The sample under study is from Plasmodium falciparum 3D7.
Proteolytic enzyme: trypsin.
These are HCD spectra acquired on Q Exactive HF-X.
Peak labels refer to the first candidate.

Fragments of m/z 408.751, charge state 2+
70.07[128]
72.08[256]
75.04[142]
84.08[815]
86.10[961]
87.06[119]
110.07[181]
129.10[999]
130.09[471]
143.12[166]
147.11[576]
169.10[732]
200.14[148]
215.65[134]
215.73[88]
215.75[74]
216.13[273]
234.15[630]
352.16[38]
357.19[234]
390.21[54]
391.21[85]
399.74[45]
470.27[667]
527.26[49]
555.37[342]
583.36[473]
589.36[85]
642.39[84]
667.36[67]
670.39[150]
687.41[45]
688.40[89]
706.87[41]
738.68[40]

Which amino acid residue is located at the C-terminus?
The residue is lysine (K).

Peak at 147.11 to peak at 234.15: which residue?
Gap of 87.04 observed, consistent with residue mass 87.03 for serine (S).

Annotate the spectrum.
147.11: y1 +K
234.15: y2 +S
357.19: b3 +RAE
470.27: b4 +I
583.36: b5 +I
670.39: b6 +S
129.10: y1-H2O
130.09: y1-NH3
216.13: y2-H2O
642.39: y6-H2O
555.37: a5
399.74: p-H2O 2+
84.08: imm(K-NH3)
86.10: imm(L/I)

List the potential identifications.
* RAEIISK - high